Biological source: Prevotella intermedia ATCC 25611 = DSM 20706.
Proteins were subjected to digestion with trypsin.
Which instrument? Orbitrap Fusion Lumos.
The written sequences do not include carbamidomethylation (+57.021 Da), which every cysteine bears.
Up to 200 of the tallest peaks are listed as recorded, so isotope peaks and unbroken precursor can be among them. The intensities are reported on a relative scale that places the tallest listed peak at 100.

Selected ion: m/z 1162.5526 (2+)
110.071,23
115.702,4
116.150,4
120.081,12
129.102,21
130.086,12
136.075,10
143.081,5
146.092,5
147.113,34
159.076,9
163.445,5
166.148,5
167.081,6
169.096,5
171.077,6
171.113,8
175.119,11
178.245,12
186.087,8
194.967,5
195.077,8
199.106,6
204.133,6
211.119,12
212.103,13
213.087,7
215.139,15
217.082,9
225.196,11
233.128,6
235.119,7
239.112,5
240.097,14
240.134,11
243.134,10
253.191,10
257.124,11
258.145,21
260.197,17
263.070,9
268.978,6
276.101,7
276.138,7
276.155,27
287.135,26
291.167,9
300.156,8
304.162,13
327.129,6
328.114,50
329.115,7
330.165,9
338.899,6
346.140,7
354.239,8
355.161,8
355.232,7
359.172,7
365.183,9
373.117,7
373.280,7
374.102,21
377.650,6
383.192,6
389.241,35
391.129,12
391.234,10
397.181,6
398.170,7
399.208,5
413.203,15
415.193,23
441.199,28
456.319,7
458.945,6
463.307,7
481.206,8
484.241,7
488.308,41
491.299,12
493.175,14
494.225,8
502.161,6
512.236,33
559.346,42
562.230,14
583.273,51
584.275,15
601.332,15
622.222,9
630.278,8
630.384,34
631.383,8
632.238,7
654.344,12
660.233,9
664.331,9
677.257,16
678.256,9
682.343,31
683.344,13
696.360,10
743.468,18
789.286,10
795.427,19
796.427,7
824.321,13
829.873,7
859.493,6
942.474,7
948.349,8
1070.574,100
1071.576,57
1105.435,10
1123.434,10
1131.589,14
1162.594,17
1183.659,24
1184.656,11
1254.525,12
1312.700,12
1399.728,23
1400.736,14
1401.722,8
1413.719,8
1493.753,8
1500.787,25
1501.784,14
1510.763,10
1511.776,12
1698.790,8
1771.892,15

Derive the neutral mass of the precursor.
The value is 2323.091 Da, the product of (m/z − 1.00728) and 2.

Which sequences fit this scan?
TGQQM(ox)DFTSELPDDLAAVIEK (very high)

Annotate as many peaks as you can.
1070.574 [y10], 1071.576 [y10 isotope], 583.273 [internal PDDLAA], 328.114 [internal PDD], 559.346 [y5], 488.308 [y4], 389.241 [y3], 147.113 [y1], 630.384 [y6], 512.236 [internal PDDLA], 441.199 [internal LPDD], 276.155 [y2], 287.135 [b3], 1500.787 [y14], 1183.659 [y11], 415.193 [b4], 1399.728 [y13], 129.102 [y1-18], 258.145 [y2-18], 743.468 [y7], 677.257 [b6], 584.275 [internal PDDLAA isotope], 562.230 [b5], 1400.736 [y13 isotope], 1501.784 [y14 isotope], 824.321 [b7], 120.081 [imm. F], 1254.525 [b11], 391.129 [internal QM(ox)D], 130.086 [y1-17], 1312.700 [y12], 1184.656 [y11 isotope], 1123.434 [b10-18], 660.233 [b6-17], 159.076 [b2], 330.165 [internal SEL], 678.256 [b6 isotope], 300.156 [internal DLA], 631.383 [y6 isotope], 329.115 [internal PDD isotope], 355.232 [internal LAAV], 398.170 [b4-17], 397.181 [b4-18]

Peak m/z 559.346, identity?
The m/z 559.346 peak is y5, meaning the last 5 residues (AVIEK), charge 1+.

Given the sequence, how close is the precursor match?
We calculate m/z 1162.5518, so the error is +0.7 ppm.

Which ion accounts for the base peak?
The peak at m/z 1070.574 is the ion y10, which here means the last 10 residues (PDDLAAVIEK), charge 1+.

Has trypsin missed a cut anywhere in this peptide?
There are none.